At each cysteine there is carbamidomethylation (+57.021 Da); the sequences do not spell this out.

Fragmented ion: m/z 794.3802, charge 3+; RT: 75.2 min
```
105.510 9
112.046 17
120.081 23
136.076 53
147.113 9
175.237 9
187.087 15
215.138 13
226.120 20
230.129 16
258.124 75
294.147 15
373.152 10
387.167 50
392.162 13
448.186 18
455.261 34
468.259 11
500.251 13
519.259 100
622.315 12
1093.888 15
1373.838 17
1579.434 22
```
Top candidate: AWEILAEDAPMYIMDIPQM[+15.9949]K
Posterior probability: 90%
Mods: oxidation on M19 | Formula: C107H165N23O32S3 | Matched intensity: 69% | Source protein: (R)-2-hydroxyglutaryl-CoA dehydratase subunit beta (TPE_0431, S5ZK33) | Observed mass: 2380.119 Da
Explained peaks: Y immonium = 136.076, y1 = 147.113, PQ internal = 226.120, a2 = 230.129, b2 = 258.124, y2 = 294.147, PQM[+15.9949] internal = 373.152, b3 = 387.167, PMY internal = 392.162, y4-CH4SO = 455.261, b4 = 500.251, y4 = 519.259

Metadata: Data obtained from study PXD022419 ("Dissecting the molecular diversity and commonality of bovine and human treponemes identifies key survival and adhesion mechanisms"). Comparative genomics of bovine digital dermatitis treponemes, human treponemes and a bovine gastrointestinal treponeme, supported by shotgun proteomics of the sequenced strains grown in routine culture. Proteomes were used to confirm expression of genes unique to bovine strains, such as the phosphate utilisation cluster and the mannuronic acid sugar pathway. Recorded for this sample: organism: Treponema pedis; material: cell pellet. Cleavage enzyme: trypsin. Source instrument: Q Exactive.